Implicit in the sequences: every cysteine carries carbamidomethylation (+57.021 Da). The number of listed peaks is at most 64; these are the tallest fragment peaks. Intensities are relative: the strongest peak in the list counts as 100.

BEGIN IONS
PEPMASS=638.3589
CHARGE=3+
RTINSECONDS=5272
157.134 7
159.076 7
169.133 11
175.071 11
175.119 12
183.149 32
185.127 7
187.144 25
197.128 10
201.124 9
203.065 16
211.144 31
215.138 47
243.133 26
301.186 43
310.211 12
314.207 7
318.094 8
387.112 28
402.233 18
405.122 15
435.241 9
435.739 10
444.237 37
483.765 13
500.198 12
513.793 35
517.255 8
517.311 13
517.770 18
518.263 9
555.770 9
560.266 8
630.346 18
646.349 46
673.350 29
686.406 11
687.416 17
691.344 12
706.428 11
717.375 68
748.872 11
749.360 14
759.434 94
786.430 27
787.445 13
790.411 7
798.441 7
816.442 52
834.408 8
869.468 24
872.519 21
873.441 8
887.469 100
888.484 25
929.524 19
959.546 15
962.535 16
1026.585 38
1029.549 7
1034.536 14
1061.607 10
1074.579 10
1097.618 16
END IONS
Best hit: KESQSILTPLVSLDTPGK
How sure: almost certain
Chemical formula: C84H145N21O29; Cleavages seen: 11 of 17; Protein match: Glyoxalase domain-containing protein 4 (Glod4, G3HTG9); Residues: 220-237; Protein's organism: Cricetulus griseus; Stretches of unproven order: K1-S5, P16-K18
Fragment assignments:
PL-CO internal	183.15
LT-CO internal	187.14
LT-H2O internal	197.13
SI internal	201.12
PL internal	211.14
LT internal	215.14
y_3	301.19
PLV internal	310.21
SIL internal	314.21
y_4	402.23
b_8-H2O++	435.24
b_9-H2O++	483.77
y_10++	513.79
y_5	517.26
b_5	560.27
y_6	630.35
b_6	673.35
y_7	717.38
b_7	786.43
y_8-H2O	798.44
y_8	816.44
b_8-H2O	869.47
y_9	929.52
y_10	1026.59
b_10	1097.62
Likely interfering peptide: DSDSILETLQR [z=2] - y_1 175.12, b_2 203.07, b_3 318.09, b_4 405.12, y_4 517.31, y_5 646.35, y_6 759.43, y_7 872.52, y_8 959.55, y_9 1074.58

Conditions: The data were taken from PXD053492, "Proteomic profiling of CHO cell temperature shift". The specimen is from Cricetulus griseus. Digestion was done with trypsin. MS instrument: Orbitrap Eclipse | fragmentation: HCD.